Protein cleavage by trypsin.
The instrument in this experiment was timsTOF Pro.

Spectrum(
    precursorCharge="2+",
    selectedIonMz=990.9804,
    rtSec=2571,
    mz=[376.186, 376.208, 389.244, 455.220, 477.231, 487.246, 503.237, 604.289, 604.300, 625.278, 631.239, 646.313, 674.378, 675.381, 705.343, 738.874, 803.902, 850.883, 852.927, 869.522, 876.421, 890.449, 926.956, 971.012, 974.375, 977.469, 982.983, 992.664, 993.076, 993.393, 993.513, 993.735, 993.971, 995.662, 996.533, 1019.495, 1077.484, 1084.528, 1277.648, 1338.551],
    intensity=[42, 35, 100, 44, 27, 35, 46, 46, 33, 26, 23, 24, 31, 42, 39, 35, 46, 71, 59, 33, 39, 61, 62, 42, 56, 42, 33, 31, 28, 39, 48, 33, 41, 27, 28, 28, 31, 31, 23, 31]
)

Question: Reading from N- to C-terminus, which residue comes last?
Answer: Residue: arginine (R).

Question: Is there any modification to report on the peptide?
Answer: None.

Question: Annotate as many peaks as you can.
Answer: 389.24 is y3 +TLR, 674.38 is y6 +AVD, 890.45 is y8 +SE, 1019.50 is y9 +E, 738.87 is y13(2+), 852.93 is y15(2+) +VE, 376.19 is b3 +FEV, 604.30 is b5 +EV, 705.34 is b6 +T, 487.25 is y4-NH3

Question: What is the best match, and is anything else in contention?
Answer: FEVEVTKEESEAVDTLR
Estimated probability: 99%

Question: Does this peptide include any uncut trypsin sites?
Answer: 1 missed, following K7.